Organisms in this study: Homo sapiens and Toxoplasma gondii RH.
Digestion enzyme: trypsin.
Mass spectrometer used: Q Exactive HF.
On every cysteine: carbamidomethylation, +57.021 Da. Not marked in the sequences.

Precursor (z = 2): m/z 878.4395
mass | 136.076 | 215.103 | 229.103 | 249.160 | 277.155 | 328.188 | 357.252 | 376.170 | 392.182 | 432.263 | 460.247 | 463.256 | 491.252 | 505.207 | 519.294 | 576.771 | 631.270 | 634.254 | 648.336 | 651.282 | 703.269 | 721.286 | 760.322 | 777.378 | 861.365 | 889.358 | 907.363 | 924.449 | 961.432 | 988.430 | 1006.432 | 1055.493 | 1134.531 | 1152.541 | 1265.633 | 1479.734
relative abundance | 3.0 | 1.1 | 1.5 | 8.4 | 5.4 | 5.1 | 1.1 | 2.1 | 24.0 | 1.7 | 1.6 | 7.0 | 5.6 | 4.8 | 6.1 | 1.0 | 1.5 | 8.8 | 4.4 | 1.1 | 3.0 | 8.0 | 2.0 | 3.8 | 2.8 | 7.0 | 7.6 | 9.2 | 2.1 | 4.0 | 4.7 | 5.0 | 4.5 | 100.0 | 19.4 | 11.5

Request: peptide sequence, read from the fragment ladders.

The precursor at m/z 878.4395, charge 2+, has a neutral mass of 1754.864 Da.

y-ion series, C-terminus onward, starting at 19.018 (water plus a proton):
y ion 432.263: +413.245 = a gap of unknown composition
y ion 519.294: +87.031 = S
y ion 648.336: +129.042 = E
y ion 777.378: +129.042 = E
y ion 924.449: +147.071 = F
y ion 1055.493: +131.044 = M
y ion 1152.541: +97.048 = P
y ion 1265.633: +113.092 = L/I
y ion 1479.734: +214.101 = a gap consistent with D + V
From: last y ion; to: whole peptide (MH+); difference: 276.14 = a gap consistent with L/I + Y

The b ladder begins at 1.007 (a proton) and is read from the N-terminus:
b2 277.155: +276.148 = a gap consistent with L/I + Y
b3 392.182: +115.027 = D
b4 491.252: +99.070 = V

Putting the steps together: [276.148 Da]DVLPMFEES[413.245 Da]. This is not a full sequence. I and L are not distinguished.

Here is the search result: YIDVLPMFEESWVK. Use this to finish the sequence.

276.148: YI, 276.147 by calculation
413.245: WVK, 413.243 by calculation
Calculated mass 1754.859 Da; observed 1754.864 Da.

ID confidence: 0.99
Peak annotations: 432.263 y3; 519.294 y4; 648.336 y5; 777.378 y6; 924.449 y7; 1055.493 y8; 1152.541 y9; 576.771 y9++; 1265.633 y10; 1479.734 y12; 277.155 b2; 392.182 b3; 491.252 b4; 1134.531 y9-H2O; 249.160 a2; 463.256 a4; 215.103 int DV; 229.103 int PM; 328.188 int IDV; 376.170 int PMF; 634.254 int PMFEE; 721.286 int PMFEES; 136.076 imm. Y